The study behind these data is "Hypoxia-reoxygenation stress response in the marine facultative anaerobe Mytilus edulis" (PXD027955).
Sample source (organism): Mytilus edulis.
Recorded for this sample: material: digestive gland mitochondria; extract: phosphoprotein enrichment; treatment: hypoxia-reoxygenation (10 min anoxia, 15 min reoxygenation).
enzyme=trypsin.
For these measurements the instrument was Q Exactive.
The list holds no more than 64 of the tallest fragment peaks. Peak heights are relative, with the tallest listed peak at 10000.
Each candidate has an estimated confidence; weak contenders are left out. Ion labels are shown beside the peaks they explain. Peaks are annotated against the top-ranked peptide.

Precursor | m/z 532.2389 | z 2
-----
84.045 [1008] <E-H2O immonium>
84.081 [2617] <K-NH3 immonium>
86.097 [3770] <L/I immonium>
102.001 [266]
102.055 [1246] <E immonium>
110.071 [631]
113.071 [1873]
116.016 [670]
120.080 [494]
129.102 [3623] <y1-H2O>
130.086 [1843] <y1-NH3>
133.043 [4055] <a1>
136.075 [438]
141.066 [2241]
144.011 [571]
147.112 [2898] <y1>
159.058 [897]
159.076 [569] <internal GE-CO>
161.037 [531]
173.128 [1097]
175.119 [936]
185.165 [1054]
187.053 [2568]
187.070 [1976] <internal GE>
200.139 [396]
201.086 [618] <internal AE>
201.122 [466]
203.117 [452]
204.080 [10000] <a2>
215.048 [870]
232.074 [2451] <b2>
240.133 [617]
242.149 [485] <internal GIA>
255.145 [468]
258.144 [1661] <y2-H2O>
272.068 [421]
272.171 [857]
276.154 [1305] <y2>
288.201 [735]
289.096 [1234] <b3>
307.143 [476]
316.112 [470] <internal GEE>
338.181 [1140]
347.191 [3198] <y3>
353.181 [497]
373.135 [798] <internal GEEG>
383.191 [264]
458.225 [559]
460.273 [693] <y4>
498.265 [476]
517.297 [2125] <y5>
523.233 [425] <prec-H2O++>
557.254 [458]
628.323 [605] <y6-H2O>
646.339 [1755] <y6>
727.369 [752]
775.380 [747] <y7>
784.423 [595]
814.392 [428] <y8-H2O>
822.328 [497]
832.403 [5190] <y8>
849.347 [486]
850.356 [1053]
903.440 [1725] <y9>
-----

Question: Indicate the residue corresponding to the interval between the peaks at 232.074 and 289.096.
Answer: The difference is 57.022, which corresponds to glycine (G), residue mass 57.021.

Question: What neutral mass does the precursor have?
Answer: 1062.463 Da [(m/z − 1.00728) × 2].

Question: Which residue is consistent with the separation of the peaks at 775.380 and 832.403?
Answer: Measured gap 57.023 versus residue mass 57.021: a match to glycine (G).

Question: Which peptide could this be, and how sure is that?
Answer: C[Carbamidomethyl]AGEEGIAEK (99%)

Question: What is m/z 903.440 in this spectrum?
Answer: m/z 903.440 = y9; the last 9 residues (AGEEGIAEK), charge 1+.

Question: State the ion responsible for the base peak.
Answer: The m/z 204.080 peak is a2, meaning the first 2 residues (CA), charge 1+, minus CO.

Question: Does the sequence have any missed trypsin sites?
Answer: No site was missed.

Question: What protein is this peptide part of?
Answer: phosphoenolpyruvate carboxykinase (GTP) (MEDL_62354, A0A8S3UX75), residues 653 to 662; number of other genes with the same peptide: 1.